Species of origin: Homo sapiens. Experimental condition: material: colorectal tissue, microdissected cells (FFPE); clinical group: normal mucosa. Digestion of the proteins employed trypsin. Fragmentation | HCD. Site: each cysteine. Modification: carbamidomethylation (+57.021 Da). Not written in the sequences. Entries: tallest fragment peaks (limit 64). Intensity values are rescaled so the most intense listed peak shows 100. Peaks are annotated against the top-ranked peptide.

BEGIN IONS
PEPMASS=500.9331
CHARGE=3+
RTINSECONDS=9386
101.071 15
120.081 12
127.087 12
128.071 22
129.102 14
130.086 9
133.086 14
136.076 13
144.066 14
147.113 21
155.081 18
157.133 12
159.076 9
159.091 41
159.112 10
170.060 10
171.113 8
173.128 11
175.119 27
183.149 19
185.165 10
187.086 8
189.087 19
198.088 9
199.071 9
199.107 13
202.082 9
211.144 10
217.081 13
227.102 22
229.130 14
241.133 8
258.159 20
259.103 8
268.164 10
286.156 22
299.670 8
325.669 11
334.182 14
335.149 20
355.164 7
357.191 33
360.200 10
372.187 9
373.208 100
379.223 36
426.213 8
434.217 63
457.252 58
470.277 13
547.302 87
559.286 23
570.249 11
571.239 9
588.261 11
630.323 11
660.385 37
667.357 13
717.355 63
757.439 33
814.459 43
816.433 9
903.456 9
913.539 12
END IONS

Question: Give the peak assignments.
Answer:
175.119: y1
335.149: y2
434.217: y3
547.302: y4
660.385: y5
757.439: y6
379.223: y6(2+)
814.459: y7
217.081: b2
588.261: b6
199.071: b2-H2O
570.249: b6-H2O
571.239: b6-NH3
189.087: a2
259.103: int(NSG)
268.164: int(GPL)
372.187: int(NSGL)

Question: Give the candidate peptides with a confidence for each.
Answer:
1. DTNSGLVGPLLVCR - secure

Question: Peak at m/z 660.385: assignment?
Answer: Identity of m/z 660.385: y5 - the last 5 residues (LLVCR), charge 1+.

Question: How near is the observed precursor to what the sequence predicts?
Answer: That is an error of +0.6 ppm, since the calculated m/z is 500.9328.